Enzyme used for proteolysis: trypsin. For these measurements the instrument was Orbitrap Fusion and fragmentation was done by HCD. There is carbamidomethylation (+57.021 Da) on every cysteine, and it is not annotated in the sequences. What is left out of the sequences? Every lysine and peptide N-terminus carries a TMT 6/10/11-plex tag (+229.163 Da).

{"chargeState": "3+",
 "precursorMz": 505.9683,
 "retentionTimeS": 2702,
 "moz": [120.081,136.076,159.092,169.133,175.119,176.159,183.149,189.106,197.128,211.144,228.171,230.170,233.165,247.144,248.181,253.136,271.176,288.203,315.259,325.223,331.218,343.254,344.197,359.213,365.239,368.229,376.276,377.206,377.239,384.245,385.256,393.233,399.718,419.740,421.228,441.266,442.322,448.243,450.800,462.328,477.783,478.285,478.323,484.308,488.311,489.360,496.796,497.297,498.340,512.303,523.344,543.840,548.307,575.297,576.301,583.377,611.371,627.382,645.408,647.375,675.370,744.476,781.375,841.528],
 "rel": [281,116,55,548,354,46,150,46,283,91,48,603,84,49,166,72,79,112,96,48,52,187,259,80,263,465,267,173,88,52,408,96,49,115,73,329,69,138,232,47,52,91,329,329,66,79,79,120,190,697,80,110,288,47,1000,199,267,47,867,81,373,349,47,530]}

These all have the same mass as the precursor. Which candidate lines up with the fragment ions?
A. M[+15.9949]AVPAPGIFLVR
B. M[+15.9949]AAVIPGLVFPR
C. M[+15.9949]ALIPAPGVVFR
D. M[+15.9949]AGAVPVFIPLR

Which one? D, M[+15.9949]AGAVPVFIPLR.

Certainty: near certain, 99%
Peaks accounted for: 120.08 [imm F], 169.13 [int VP-CO], 175.12 [y(1)], 183.15 [int IP-CO], 197.13 [int VP], 211.14 [int IP], 230.17 [tag ion], 247.14 [int VF], 271.18 [y(2)-NH3], 288.20 [y(2)], 344.20 [int PVF], 368.23 [y(3)-NH3], 377.21 [b(1)], 384.25 [b(2)-CH4SO], 385.26 [y(3)], 441.27 [b(3)-CH4SO], 448.24 [b(2)], 498.34 [y(4)], 512.30 [b(4)-CH4SO], 548.31 [a(4)], 576.30 [b(4)], 611.37 [b(5)-CH4SO], 645.41 [y(5)], 647.38 [a(5)], 675.37 [b(5)], 744.48 [y(6)], 841.53 [y(7)]